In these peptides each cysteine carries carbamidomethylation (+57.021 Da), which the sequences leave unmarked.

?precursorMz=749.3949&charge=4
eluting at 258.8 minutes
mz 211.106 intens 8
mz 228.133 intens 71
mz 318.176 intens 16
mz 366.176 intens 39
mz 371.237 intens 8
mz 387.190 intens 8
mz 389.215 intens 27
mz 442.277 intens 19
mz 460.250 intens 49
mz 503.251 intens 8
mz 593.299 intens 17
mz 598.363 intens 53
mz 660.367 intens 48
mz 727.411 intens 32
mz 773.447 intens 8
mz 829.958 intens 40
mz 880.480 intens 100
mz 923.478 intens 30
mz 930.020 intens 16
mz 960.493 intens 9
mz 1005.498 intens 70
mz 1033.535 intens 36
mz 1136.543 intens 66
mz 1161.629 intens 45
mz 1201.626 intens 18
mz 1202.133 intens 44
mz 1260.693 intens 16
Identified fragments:
318.176	y3
389.215	y4
460.250	y5
660.367	y7
773.447	y8
1033.535	y10
1161.629	y11
1260.693	y12
829.958	y16^2+
880.480	y17^2+
930.020	y18^2+
1201.626	y23^2+
228.133	b2
593.299	b5
1005.498	b9
503.251	b9^2+
1136.543	b10
211.106	b2-17
366.176	internal VEH
1202.133	y23^2+ 13C
ID: VQVEHPVSEMVTGIDIVKEMLSIAAGNK (99%)
Mods: none; Intensity explained: 82%; Bond coverage: 14 of 27; Precursor neutral mass: 2993.550 Da; Stretches of unproven order: V1-Q2, V3-H5, P6-E9, G13-I16, E19-M20, S22-I23, G26-K28

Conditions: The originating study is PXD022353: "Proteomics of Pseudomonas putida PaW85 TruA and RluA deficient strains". The sample derives from Pseudomonas putida KT2440. Experimental condition: strain: PaW85 (KT2440 isogenic); material: whole cells; genotype: truA deletion; medium: M9 glucose + casamino acids; time: mid-log phase. Proteolysis: trypsin. The measurements were made on LTQ Orbitrap XL.